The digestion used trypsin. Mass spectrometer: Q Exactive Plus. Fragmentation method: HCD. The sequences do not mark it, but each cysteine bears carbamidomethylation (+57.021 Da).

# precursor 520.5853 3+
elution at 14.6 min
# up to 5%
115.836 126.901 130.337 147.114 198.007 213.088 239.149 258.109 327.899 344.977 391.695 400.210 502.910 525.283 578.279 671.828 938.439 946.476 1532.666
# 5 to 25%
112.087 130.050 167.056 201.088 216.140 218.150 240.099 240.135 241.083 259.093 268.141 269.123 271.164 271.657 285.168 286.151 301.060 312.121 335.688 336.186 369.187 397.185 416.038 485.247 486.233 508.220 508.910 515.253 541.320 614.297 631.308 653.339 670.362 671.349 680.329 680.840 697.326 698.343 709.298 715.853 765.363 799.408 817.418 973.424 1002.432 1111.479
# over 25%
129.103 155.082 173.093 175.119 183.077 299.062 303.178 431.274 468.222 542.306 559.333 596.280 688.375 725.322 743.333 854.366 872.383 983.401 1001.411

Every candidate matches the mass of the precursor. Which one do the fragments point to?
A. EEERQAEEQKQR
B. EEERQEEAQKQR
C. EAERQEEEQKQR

Candidate C.

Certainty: very high, 99%
Fragment assignments:
mz,ion
112.09,Imm-R-NH3
173.09,a2+
175.12,y1+
183.08,b2-H2O+
201.09,b2+
216.14,y3++
240.10,int. QE-H2O
241.08,int. EE-H2O
258.11,int. QE
259.09,int. EE
271.66,y4-NH3++
285.17,y2-H2O+
286.15,y2-NH3+
303.18,y2+
312.12,b3-H2O+
335.69,y5-H2O++
400.21,y6-H2O++
431.27,y3+
468.22,b4-H2O+
485.25,int. AERQ
486.23,b4+
541.32,y4-H2O+
542.31,y4-NH3+
559.33,y4+
596.28,b5-H2O+
614.30,b5+
670.36,y5-H2O+
671.35,y5-NH3+
671.83,y10-NH3++
680.33,y10++
688.38,y5+
715.85,y11++
725.32,b6-H2O+
743.33,b6+
799.41,y6-H2O+
817.42,y6+
854.37,b7-H2O+
872.38,b7+
973.42,a8+
983.40,b8-H2O+
1001.41,b8+